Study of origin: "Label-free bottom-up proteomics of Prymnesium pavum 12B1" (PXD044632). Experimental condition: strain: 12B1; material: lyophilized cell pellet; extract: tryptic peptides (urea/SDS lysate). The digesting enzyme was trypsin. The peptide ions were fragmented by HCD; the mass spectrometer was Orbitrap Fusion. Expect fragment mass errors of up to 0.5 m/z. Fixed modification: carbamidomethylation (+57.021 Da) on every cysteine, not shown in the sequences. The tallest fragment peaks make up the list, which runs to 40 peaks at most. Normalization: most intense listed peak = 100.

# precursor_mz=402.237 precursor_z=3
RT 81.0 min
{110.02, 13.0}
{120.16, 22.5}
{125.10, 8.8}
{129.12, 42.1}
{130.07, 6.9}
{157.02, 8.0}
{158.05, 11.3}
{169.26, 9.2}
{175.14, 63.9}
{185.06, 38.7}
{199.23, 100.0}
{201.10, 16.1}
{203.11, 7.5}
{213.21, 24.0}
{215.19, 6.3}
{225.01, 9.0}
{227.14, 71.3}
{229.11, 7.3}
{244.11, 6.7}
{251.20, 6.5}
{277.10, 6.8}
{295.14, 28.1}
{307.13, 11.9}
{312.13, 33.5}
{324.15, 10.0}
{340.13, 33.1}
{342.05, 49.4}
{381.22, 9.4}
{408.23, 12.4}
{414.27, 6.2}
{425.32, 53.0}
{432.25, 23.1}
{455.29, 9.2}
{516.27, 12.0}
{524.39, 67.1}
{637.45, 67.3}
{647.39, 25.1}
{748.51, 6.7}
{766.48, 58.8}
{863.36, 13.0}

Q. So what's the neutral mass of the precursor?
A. The value is 1203.689 Da, the product of (m/z − 1.00728) and 3.

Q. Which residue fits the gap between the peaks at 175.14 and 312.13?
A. The residue mass of histidine (H) is 137.06, which matches the gap of 136.99.

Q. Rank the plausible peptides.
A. LLDPELVLHR - 99%

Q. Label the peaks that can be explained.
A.
a2	199.23
b2	227.14
y5	637.45
y4	524.39
y1	175.14
y6	766.48
y3	425.32
y2	312.13
y2-NH3	295.14
y3²⁺ or y5³⁺	213.21
y7²⁺	432.25
immonium H	110.02
y3-NH3	408.23
b9²⁺	516.27
y1-NH3	158.05
b3-H2O	324.15
y6-H2O	748.51